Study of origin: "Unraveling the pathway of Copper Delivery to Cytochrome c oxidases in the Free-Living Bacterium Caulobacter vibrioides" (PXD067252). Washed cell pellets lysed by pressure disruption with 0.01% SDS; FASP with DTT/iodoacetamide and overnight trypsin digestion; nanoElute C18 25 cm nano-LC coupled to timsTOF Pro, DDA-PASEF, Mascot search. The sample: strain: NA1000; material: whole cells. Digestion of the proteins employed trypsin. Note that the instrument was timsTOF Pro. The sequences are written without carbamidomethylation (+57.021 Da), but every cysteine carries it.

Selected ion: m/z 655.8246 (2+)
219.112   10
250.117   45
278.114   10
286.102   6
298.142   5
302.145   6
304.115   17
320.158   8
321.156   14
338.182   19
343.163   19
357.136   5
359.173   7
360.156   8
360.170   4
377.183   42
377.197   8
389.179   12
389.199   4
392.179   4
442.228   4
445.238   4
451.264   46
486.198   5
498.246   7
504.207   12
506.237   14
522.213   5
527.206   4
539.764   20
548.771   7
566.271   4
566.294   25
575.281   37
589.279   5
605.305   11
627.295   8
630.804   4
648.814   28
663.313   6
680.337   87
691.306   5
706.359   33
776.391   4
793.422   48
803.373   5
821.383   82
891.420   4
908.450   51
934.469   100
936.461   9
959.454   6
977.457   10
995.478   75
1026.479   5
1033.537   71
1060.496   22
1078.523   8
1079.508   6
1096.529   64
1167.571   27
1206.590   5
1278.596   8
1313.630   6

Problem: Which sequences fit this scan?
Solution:
#1 NYVIDTVEMAR (0.99)

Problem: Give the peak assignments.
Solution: 250.117 = a2 | 278.114 = b2 | 359.173 = b3-H2O | 360.156 = b3-NH3 | 360.170 = y3-NH3 | 377.183 = b3 | 377.197 = y3 | 506.237 = y4 | 605.305 = y5 | 706.359 = y6 | 803.373 = y7-H2O | 821.383 = y7 | 1033.537 = y9

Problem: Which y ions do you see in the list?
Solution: y3, y4, y5, y6, y7 and y9.

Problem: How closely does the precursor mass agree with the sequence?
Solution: Compared with the calculated m/z (655.8241), the error amounts to +0.8 ppm.

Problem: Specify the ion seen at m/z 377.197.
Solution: m/z 377.197 is identified as y3, representing the last 3 residues (MAR), charge 1+.